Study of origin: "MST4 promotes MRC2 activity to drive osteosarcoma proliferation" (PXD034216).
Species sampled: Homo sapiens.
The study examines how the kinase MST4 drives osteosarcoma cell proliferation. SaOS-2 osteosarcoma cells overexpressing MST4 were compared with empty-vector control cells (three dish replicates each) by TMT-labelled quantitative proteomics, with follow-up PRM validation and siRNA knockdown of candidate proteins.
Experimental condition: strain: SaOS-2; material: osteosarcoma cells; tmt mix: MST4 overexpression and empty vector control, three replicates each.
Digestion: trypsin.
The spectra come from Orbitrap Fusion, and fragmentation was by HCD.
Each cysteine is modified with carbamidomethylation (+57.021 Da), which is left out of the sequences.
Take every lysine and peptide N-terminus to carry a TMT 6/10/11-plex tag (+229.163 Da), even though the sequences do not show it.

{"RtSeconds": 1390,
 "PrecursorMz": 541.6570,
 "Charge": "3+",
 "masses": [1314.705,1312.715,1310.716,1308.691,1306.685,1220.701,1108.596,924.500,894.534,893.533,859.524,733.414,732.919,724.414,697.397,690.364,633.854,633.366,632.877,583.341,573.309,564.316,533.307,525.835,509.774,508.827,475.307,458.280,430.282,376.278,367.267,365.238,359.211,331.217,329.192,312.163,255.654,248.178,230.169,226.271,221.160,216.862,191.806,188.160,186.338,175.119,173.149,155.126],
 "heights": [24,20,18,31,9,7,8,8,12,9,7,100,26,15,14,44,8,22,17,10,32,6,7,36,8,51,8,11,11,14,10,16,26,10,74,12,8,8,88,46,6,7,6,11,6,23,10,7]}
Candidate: EVDTSEKK, very high
Theoretical neutral mass: 1621.9495 Da; Bond coverage: 6 of 7; Source protein: Nucleobindin-1 (NUCB1, Q02818); Protein's organism: Homo sapiens; Measured neutral mass: 1621.949 Da; Order taken from the database: S5-E6
Peaks accounted for: intact tag = 230.169, a1 = 331.217, b1 = 359.211, y2++ = 367.267, y1 = 376.278, a2 = 430.282, b2 = 458.280, y4++ = 475.307, y5++ = 525.835, b3 = 573.309, y6++ = 583.341, y7++ = 632.877